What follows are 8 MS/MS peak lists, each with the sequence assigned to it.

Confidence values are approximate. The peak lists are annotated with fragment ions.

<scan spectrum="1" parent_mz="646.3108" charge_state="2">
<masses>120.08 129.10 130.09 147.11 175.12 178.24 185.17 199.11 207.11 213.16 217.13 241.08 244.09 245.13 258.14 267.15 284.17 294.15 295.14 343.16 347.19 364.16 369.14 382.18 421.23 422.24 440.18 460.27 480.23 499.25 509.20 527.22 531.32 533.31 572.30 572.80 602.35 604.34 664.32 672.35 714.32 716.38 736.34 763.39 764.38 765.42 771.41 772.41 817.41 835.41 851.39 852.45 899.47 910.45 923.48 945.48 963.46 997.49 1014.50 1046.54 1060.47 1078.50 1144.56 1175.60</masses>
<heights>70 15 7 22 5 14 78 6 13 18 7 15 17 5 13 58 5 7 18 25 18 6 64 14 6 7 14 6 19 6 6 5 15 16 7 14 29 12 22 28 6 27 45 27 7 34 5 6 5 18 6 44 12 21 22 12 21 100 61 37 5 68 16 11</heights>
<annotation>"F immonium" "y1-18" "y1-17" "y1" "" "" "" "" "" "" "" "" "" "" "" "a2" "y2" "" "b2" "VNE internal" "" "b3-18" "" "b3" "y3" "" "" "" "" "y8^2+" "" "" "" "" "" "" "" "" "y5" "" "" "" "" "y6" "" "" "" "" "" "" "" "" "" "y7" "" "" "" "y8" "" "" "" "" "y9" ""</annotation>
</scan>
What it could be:
1) FFSFVNEHHK | good, 85%

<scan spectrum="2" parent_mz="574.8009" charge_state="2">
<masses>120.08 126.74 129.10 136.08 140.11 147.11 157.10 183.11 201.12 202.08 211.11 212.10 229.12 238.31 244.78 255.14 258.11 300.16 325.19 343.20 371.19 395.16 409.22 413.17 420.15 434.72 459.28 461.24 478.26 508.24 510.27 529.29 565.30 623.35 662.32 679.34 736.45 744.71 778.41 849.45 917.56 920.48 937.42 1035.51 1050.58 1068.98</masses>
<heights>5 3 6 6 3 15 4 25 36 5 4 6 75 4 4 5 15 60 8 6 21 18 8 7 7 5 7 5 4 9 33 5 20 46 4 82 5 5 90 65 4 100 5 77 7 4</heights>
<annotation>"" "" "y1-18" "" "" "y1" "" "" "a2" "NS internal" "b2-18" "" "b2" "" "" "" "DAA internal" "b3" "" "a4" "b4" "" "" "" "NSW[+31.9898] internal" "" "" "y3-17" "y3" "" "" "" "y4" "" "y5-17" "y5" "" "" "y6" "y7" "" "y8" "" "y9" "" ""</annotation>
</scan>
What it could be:
1) LDAAVNSW[+31.9898]LK | good, 85%

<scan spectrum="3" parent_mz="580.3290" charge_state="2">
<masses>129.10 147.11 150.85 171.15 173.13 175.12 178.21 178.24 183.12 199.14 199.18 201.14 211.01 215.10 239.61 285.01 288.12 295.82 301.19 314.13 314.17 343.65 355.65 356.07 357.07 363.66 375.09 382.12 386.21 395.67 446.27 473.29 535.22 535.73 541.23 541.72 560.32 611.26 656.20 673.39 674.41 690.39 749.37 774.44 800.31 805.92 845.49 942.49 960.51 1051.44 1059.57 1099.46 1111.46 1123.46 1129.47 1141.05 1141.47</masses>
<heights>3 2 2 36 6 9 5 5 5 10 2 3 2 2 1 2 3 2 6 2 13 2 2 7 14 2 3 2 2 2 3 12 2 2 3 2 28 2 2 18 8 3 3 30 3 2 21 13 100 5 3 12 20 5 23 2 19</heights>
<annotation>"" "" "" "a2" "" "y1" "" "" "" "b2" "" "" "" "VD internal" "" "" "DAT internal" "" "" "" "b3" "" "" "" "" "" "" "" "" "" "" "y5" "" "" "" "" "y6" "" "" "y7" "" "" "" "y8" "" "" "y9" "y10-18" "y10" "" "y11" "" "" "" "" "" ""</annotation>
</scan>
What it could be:
1) VVDATLSGGLAR at M+1 | firm, 99%

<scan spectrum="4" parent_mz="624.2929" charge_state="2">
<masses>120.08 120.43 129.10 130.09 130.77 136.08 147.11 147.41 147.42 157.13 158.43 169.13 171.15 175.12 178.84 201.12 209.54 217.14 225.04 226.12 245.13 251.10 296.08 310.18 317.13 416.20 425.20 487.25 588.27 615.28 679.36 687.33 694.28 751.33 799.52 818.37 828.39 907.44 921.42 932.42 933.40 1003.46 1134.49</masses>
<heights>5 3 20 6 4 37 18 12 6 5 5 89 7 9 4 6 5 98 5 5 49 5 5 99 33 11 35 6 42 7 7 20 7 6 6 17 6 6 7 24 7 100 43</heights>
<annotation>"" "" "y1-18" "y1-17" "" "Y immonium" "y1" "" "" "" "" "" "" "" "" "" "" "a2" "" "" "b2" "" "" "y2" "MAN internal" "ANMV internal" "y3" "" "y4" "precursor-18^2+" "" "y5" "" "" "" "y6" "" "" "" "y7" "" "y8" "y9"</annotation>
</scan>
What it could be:
1) LMANMVYN[+0.9840]YK | firm, 99%

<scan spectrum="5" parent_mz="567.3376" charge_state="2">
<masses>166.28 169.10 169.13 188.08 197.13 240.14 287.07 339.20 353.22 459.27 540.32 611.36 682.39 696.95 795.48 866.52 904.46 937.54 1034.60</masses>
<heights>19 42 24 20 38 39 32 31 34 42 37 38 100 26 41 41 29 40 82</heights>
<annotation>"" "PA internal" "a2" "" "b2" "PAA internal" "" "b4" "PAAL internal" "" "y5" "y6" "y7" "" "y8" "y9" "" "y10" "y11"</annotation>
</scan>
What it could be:
1) VPAALAALTHAV | firm, 99%

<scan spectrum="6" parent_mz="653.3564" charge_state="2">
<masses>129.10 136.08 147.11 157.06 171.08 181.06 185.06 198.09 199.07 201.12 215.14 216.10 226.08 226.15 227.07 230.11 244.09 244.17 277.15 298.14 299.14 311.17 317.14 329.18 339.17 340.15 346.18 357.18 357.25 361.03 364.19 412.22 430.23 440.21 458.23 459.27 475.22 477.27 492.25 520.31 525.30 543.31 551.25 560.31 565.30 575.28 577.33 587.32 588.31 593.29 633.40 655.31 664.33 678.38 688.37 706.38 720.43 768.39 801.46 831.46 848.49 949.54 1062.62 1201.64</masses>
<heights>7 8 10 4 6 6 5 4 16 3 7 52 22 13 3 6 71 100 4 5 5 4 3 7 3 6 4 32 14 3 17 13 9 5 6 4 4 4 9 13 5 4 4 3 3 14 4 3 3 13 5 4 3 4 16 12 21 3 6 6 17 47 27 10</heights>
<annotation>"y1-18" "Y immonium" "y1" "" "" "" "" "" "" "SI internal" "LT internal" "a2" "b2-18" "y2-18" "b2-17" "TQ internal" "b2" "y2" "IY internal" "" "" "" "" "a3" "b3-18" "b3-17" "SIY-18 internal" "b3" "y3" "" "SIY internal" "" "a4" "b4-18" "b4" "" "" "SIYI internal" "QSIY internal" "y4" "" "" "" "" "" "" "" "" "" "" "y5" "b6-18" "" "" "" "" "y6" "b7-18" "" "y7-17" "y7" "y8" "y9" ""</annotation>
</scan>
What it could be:
1) NELTQSIYIPK | firm, 99%

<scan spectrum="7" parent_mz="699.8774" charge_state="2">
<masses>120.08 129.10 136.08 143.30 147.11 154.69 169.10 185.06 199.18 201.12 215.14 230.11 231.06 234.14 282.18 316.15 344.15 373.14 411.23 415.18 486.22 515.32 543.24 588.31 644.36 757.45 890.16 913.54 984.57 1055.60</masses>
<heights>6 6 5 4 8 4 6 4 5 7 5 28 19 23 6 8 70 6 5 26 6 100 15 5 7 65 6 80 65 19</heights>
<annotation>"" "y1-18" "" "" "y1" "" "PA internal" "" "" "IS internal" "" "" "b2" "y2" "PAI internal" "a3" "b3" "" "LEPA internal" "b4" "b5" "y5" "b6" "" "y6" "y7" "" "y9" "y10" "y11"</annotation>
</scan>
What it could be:
1) DN[+0.9840]LAAGVLEPAISK | firm, 98%

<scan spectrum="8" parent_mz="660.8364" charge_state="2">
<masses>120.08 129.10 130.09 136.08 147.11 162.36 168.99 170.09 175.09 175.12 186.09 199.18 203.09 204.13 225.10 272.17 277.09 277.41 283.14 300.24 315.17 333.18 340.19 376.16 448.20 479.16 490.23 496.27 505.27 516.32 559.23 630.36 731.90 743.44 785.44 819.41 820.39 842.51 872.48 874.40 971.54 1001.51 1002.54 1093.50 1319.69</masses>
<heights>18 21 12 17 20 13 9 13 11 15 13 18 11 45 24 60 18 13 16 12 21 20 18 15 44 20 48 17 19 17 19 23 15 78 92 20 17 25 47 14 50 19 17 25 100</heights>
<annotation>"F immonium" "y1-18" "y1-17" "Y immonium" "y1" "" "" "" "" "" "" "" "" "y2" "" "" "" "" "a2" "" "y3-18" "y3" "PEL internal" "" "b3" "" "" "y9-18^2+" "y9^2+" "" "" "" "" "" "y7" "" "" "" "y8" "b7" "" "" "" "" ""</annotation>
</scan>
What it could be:
1) YFHSPELIEGK at M+1 | firm, 99%

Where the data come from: Species in the dataset: Spodoptera frugiperda and Trichoplusia ni. Digest: trypsin. The peak lists were processed by MaxQuant, which moves fragments of known charge to their 1+ m/z.